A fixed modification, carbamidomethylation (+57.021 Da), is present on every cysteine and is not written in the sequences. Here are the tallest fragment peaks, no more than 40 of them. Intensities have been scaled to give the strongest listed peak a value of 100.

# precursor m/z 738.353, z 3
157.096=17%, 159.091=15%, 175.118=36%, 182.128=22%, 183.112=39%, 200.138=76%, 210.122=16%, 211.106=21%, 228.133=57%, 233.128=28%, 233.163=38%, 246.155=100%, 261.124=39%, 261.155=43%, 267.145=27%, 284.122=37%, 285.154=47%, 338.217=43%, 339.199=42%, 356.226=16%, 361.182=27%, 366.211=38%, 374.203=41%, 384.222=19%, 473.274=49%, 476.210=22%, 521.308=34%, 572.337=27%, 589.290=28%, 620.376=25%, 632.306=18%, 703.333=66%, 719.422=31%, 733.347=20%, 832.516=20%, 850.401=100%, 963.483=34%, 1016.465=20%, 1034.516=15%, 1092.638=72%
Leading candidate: IFENQTPADYALFNLDDAR
How sure: confident, 99%
Modified residues: none; Elemental formula: C99H145N25O33; Calculated mass: 2212.0437 Da; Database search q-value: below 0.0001; Protein: UDP-N-acetylmuramoylalanine--D-glutamate ligase (murD, A0A0K2G7V7); Protein positions: 221-239; Residues whose order the peaks leave open: I1-F2, E3-Q5, P7-D9
Matched peaks: y1 at 175.118 | a2 at 233.163 | y2 at 246.155 | b2 at 261.155 | PAD internal at 284.122 | y3 at 361.182 | y4 at 476.210 | y5 at 589.290 | b5 at 632.306 | y6 at 703.333 | b6 at 733.347 | y7 at 850.401 | y8 at 963.483 | b9 at 1016.465 | y9 at 1034.516
Probably mixed in: QVGVPYIVVFLNK (2+), giving b2 at 228.133 | b3 at 285.154 | b4 at 384.222 | y4 at 521.308 | y5 at 620.376 | y9 at 1092.638

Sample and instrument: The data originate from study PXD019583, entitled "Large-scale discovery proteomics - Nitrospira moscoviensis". Sampled organism(s): Nitrospira moscoviensis. The sample: run type: fraction series; strain: M-1; genome: NZ_CP011801.1; material: cells; medium: NOB mineral salts medium with nitrite; setting: membrane bioreactor, steady state; extract: soluble protein fraction, high pH reversed-phase fractionated; fraction: high pH fraction 6. The proteins had been digested by trypsin. Acquisition was done on Q Exactive.